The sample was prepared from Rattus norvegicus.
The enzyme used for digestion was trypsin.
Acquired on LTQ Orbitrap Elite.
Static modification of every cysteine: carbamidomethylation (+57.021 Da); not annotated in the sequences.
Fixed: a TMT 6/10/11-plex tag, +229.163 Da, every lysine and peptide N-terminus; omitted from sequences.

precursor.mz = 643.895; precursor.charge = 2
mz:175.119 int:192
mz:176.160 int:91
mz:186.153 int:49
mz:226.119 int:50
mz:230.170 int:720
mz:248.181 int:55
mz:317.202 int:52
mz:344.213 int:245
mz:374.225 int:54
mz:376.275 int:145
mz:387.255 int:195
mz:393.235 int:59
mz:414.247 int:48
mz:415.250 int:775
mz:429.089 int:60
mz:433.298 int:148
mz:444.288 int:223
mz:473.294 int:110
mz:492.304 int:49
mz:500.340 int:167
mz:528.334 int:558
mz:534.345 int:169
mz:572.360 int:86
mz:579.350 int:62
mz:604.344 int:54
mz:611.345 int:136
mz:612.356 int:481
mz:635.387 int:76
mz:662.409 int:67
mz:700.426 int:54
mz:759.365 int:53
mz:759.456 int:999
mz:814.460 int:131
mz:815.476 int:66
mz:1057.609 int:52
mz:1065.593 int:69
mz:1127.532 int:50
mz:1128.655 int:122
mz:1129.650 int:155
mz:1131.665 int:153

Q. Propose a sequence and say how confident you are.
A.
  NAIPQTGK (confidence 0.99)

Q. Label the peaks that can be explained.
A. internal PQ = 226.119, whole tag = 230.170, b1 = 344.213, y1 = 376.275, a2 = 387.255, b2 = 415.250, y2 = 433.298, a3 = 500.340, b3 = 528.334, y3 = 534.345, parent-NH3^2 = 635.387, y4 = 662.409, y5 = 759.456

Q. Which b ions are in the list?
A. b1, b2 and b3.

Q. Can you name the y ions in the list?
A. y1, y2, y3, y4 and y5.

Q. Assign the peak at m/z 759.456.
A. For m/z 759.456, the assignment is y5: the last 5 residues (PQTGK), charge 1+.